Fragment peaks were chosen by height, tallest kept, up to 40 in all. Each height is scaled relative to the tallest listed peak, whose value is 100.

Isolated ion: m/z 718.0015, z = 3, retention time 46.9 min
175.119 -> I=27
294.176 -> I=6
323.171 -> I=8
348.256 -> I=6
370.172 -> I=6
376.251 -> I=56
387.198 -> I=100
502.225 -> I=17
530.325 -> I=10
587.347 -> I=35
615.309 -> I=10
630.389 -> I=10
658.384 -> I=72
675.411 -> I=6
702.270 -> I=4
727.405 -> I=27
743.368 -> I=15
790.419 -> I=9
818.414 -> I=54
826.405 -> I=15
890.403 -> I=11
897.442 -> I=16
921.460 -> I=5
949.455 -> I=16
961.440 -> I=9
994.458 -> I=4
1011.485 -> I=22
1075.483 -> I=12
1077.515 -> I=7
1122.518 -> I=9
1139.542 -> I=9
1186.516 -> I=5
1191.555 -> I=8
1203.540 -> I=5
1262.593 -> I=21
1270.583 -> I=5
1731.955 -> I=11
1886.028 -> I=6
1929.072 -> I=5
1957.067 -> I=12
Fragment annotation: 175.12 = y1 | 348.26 = a1 | 370.17 = y3-NH3 | 376.25 = b1 | 387.20 = y3 | 502.23 = y4 | 530.33 = b3 | 587.35 = b4 | 615.31 = y5 | 630.39 = a5 | 658.38 = b5 | 743.37 = y6 | 790.42 = a6 | 818.41 = b6 | 826.41 = y7-CH4SO | 890.40 = y7 | 897.44 = y8-CH4SO | 921.46 = a7 | 949.46 = b7 | 961.44 = y8 | 1011.49 = y9-CH4SO | 1075.48 = y9 | 1077.52 = b8 | 1139.54 = y10-CH4SO | 1186.52 = y10-NH3 | 1191.56 = b9 | 1203.54 = y10 | 1262.59 = b10 | 1270.58 = y11-CH4SO
Best match: [TMTpro]-APGGAC[Carbamidomethyl]MQNAM[Oxidation]QLDPDR
Estimated confidence: 99%
Elemental formula: C80[13C]7H143N25[15N]2O30S3
Theoretical neutral mass: 2150.9832 Da
Precursor mass error: -0.2 ppm
Explained intensity: 86%
Backbone bonds with an ion: 14 of 16
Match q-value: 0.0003
Protein match: ADP-ribosylhydrolase ARH1 (Adprh, Q02589)
Location: 103-119
Measured neutral mass: 2150.983 Da
Order not fixed by the main ion series: P2-G3, P15-D16

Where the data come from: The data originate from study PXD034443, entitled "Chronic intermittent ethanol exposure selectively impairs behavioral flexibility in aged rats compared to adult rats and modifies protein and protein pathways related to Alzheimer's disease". The analysed material came from Rattus norvegicus. Experimental condition: material: hippocampus; time: young adult (8 weeks old at start); tmt mix: ethanol gavage and water gavage rats; fraction: 15. The peptides result from digestion with trypsin. Data were collected on Q Exactive HF.